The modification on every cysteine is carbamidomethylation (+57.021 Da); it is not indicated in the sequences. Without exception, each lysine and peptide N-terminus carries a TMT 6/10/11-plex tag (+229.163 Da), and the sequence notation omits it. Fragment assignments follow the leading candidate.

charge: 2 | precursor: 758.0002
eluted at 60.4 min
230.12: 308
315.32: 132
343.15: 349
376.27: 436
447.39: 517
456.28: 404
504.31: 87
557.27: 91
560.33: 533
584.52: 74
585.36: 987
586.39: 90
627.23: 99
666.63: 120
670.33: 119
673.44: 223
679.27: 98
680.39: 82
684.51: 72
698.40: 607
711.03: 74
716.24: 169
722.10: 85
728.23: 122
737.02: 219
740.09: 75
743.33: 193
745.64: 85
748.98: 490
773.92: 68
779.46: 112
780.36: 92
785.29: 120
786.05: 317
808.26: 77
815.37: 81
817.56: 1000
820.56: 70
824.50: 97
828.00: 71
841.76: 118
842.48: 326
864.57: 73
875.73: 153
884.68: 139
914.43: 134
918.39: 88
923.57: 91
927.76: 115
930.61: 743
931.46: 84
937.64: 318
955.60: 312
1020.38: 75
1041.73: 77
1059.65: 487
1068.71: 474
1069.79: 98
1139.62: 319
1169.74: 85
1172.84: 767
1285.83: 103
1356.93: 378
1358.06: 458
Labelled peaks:
y1 376.27
y2 447.39
y3 560.33
y4 673.44
y6 817.56
y7 930.61
y8 1059.65
y9 1172.84
b1 343.15
b2 456.28
b3 585.36
b4 698.40
b6 842.48
b7 955.60
b8 1068.71
b9 1139.62
y8-H2O 1041.73
b6-H2O 824.50
a1 315.32
a3 557.27
precursor-H2O^2 748.98
b3 13C 586.39
y7 13C 931.46
b8 13C 1069.79
ID: ILELGSLLAK - 99%
PTMs: only the fixed ones
Molecular formula: C65[13C]8H129N13[15N]2O18
Monoisotopic mass: 1513.9849 Da
Matched intensity: 64%
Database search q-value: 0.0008
Protein: 26S proteasome non-ATPase regulatory subunit 11 (PSMD11, O00231)
Precursor neutral mass: 1513.986 Da
Residues whose order the peaks leave open: G5-S6

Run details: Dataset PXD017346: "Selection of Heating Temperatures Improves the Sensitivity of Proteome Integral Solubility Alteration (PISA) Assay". The sample was obtained from Homo sapiens. Recorded for this sample: material: cell line lysate. Digestion was done with trypsin. Instrument = Orbitrap Fusion; fragmentation = CID. MS2 resolution: low (0.5 m/z tolerance).